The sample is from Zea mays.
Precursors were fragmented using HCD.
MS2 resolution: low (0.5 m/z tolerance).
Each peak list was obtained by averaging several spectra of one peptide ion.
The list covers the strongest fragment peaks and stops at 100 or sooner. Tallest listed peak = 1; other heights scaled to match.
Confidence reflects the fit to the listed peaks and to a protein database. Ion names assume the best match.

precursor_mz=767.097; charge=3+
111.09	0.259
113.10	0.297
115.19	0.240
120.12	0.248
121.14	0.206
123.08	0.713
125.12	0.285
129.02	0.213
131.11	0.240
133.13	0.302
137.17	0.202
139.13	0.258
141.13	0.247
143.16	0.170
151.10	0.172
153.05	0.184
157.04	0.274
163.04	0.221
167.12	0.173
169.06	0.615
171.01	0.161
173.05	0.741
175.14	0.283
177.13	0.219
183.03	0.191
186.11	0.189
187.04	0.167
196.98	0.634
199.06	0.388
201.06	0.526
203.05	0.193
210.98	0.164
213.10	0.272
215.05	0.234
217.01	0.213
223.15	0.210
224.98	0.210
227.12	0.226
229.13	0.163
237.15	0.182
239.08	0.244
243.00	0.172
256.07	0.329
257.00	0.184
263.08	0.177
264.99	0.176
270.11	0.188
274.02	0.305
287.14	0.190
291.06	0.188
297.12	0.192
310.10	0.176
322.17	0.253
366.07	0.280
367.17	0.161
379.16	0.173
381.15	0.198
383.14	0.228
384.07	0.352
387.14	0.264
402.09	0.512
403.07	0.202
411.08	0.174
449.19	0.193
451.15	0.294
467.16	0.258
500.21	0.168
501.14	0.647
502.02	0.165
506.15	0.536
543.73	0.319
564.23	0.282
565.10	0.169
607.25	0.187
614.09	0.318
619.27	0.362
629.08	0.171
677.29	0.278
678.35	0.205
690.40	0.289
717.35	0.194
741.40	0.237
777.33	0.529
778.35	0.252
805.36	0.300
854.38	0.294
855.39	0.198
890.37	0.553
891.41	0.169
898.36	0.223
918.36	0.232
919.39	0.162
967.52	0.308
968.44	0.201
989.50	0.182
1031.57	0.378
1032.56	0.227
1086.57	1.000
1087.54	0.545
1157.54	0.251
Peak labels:
153.05 → y3++ +SAK
449.19 → y5 +SG
506.15 → y6 +G
619.27 → y7 +L
690.40 → y8 +A
777.33 → y9 +S
890.37 → y10 +I
989.50 → y11 +V
1086.57 → y12 +P
543.73 → y12++
1157.54 → y13 +A
201.06 → b2 +SL
607.25 → b12++
805.36 → b16++
129.02 → y1-H2O
287.14 → y3-H2O
183.03 → b2-H2O
270.11 → b3-H2O
383.14 → b4-H2O
898.36 → b9-H2O
173.05 → a2
778.35 → y9 13C
891.41 → y10 13C
1087.54 → y12 13C
Sequences that fit: {"SLSLADSELLLAPVISALGSGSAK": "90%"}
Modifications: none | Chemical formula: C101H175N25O35 | Monoisotopic mass: 2298.2682 Da | Matched intensity: 30% | Bonds covered: 11 of 23